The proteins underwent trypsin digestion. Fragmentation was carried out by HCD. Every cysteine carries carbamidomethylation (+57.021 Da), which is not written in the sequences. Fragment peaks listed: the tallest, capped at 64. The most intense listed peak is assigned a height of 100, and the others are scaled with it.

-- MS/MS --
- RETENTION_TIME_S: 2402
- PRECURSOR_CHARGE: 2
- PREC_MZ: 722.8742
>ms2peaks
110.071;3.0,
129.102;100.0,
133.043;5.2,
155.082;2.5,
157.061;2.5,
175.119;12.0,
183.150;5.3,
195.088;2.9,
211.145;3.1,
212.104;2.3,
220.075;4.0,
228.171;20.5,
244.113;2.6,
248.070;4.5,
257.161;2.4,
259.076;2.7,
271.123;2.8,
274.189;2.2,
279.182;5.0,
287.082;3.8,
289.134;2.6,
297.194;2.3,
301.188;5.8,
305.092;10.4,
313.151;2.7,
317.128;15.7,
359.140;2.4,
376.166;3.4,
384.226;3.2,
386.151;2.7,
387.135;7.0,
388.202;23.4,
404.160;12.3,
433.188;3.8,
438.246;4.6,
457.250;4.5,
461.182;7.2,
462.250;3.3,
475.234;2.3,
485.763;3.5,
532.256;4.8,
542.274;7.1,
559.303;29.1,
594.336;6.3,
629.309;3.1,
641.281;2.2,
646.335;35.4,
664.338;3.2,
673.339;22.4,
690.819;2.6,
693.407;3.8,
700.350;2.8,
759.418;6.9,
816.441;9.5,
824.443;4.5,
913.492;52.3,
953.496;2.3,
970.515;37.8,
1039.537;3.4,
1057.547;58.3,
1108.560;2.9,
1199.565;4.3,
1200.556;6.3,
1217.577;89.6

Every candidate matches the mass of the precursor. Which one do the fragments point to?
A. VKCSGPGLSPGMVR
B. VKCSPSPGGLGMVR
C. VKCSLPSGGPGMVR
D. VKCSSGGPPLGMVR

Chosen: A (VKCSGPGLSPGMVR).

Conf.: very high
Identified fragments: [(133.043, "immonium C(cam)"), (155.082, "int GP"), (175.119, "y1"), (211.145, "b2-NH3"), (212.104, "int GPG"), (220.075, "int CS-CO"), (228.171, "b2"), (248.070, "int CS"), (257.161, "y2-NH3"), (274.189, "y2"), (287.082, "int CSG-H2O"), (289.134, "int KC"), (305.092, "int CSG"), (376.166, "int KCS"), (388.202, "b3"), (433.188, "int KCSG"), (457.250, "y9^2+"), (462.250, "y4"), (475.234, "b4"), (485.763, "y10^2+"), (532.256, "b5"), (542.274, "y5-NH3"), (559.303, "y5"), (629.309, "b6"), (646.335, "y6"), (664.338, "y13-H2O^2+"), (673.339, "y13^2+"), (759.418, "y7"), (816.441, "y8"), (913.492, "y9"), (953.496, "y10-NH3"), (970.515, "y10"), (1039.537, "y11-H2O"), (1057.547, "y11"), (1199.565, "y12-H2O"), (1200.556, "y12-NH3"), (1217.577, "y12")]
Likely also present: AGTNMM[+15.9949]MVGVHGPK, charge 2, m/z 723.34; its peaks: y3 301.188, y4 438.246, y6 594.336, y7 693.407, y8 824.443